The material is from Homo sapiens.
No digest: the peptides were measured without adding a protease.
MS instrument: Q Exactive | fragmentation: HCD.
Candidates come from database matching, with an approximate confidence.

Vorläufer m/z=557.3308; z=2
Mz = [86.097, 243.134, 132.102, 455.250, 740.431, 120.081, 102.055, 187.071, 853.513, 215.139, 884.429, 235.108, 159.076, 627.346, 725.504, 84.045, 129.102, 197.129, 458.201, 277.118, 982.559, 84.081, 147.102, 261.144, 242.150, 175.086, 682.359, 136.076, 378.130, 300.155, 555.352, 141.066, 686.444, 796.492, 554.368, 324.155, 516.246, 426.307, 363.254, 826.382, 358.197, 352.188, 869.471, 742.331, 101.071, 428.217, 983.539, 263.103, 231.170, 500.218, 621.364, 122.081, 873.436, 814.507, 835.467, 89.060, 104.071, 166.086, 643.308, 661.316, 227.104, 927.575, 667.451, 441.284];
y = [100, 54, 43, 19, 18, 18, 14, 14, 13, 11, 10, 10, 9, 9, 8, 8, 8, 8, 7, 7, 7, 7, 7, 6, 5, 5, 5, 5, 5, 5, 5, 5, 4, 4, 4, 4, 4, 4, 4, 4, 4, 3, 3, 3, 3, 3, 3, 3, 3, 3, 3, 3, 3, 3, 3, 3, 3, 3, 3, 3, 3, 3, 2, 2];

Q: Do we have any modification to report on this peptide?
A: No, nothing to report.

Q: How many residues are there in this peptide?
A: A total of 10 residues.

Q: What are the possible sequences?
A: GELQKAILEL
Est. probability: 99%

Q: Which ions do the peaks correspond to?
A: 86.097 (immonium L/I) | 243.134 (y2-H2O) | 132.102 (y1) | 740.431 (b7) | 102.055 (immonium E) | 187.071 (b2) | 853.513 (b8) | 159.076 (a2) | 627.346 (b6) | 84.045 (immonium E-H2O) | 982.559 (b9) | 84.081 (immonium K-NH3) | 261.144 (y2) | 242.150 (LQ internal) | 300.155 (b3) | 686.444 (y6) | 796.492 (y7-H2O) | 426.307 (KAIL internal) | 101.071 (immonium Q) | 428.217 (b4) | 814.507 (y7) | 441.284 (LQKA internal)

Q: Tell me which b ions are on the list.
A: b2, b3, b4, b6, b7, b8 and b9.

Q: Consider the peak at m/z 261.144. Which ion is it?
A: The peak at m/z 261.144 is y2: the last 2 residues (EL), charge 1+.